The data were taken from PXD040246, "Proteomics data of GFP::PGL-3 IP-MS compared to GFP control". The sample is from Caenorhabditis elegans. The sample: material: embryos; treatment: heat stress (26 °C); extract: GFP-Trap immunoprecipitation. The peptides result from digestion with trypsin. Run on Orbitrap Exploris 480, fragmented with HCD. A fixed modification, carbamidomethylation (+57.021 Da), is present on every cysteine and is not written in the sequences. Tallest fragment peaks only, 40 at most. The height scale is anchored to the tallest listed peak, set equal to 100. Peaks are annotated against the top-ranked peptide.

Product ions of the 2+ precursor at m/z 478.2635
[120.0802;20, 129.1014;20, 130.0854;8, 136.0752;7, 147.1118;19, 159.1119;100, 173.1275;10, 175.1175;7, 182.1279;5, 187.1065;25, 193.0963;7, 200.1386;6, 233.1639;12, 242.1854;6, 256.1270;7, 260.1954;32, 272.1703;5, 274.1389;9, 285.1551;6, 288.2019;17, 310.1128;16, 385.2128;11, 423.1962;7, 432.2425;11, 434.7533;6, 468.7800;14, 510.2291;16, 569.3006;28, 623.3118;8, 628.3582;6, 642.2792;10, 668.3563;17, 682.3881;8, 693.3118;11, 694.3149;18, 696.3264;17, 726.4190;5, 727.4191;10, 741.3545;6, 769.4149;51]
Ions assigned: y1 = 147.1118, y2 = 260.1954, y4 = 432.2425, y5 = 569.3006, y5++ = 285.1551, y6 = 682.3881, y7 = 769.4149, y7++ = 385.2128, b2 = 187.1065, b3 = 274.1389, b7 = 696.3264, y1-H2O = 129.1014, y1-NH3 = 130.0854, y2-H2O = 242.1854, b3-H2O = 256.1270, a2 = 159.1119, int HGD = 310.1128, int IHGD = 423.1962
Assignment: SVSIHGDLK
Probability correct: 0.99
Also possible: none
Modifications: none
Mass error: -1.0 ppm
Intensity explained: 63%
Bonds covered: 6 of 8
Taxon: Caenorhabditis elegans
Precursor neutral mass: 954.512 Da
Stretches of unproven order: S1-V2, G6-D7